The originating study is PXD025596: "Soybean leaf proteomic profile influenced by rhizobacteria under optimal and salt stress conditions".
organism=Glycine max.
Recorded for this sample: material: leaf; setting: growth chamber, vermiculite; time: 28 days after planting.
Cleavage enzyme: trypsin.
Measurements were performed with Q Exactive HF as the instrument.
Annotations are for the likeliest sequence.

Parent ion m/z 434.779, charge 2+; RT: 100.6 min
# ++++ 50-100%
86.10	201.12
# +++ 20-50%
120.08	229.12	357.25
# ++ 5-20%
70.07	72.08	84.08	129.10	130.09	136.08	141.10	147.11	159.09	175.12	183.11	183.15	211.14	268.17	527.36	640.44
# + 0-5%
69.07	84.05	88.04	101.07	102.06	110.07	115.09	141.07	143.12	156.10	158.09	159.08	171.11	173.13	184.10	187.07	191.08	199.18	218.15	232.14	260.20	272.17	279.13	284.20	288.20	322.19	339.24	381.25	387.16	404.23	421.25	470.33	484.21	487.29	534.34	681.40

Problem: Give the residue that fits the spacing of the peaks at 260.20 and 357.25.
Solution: That is a gap of 97.05, so it matches proline (P) (residue mass 97.05).

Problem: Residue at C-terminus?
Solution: K, that is, lysine.

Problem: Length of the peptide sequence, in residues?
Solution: The peptide has 8 residues.

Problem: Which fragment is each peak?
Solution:
* 70.07 = imm P
* 84.08 = imm K-NH3
* 86.10 = imm L/I
* 88.04 = a1
* 129.10 = y1-H2O
* 130.09 = y1-NH3
* 143.12 = int(IG-CO)
* 147.11 = y1
* 171.11 = int(IG)
* 183.15 = int(LP-CO)
* 201.12 = a2
* 211.14 = int(LP)
* 229.12 = b2
* 260.20 = y2
* 268.17 = int(GLP)
* 284.20 = int(LIG)
* 339.24 = y3-H2O
* 357.25 = y3
* 381.25 = int(IGLP)
* 470.33 = y4
* 527.36 = y5
* 640.44 = y6

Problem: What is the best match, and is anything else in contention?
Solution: DLIGLPLK
Match confidence: 99%